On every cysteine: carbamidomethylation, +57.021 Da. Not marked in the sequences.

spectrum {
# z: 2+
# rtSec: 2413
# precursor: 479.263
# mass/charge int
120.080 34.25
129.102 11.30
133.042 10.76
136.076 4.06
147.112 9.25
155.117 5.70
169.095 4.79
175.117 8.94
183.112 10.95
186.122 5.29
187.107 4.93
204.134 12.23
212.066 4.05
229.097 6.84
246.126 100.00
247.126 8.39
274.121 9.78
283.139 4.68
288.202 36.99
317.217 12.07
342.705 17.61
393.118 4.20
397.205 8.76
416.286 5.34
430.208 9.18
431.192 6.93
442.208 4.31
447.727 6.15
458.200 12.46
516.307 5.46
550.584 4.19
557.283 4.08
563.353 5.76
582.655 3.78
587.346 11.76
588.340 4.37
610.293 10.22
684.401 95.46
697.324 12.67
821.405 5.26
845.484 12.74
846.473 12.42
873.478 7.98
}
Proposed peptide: CLPALDIR
Confidence: confident, 98%
PTMs: only the fixed ones | Elemental formula: C41H72N12O12S | Intensity explained: 55% | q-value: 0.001 | From protein: IWS1-like protein (F13B12.1, Q19375) | Species: Caenorhabditis elegans | Neutral mass: 956.511 Da
Fragment assignments:
m/z 133.042: a1
m/z 169.095: int. PA
m/z 175.117: y1
m/z 246.126: a2
m/z 274.121: b2
m/z 288.202: y2
m/z 342.705: y6^2
m/z 397.205: int. PALD
m/z 442.208: b4
m/z 516.307: y4
m/z 587.346: y5
m/z 684.401: y6

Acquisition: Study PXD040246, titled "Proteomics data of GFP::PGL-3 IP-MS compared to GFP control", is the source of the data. The sample was obtained from Caenorhabditis elegans. Sample conditions: material: embryos; treatment: heat stress (26 °C); extract: GFP-Trap immunoprecipitation. For digestion, trypsin was used. The instrument in this experiment was Orbitrap Exploris 480; ions were fragmented by HCD.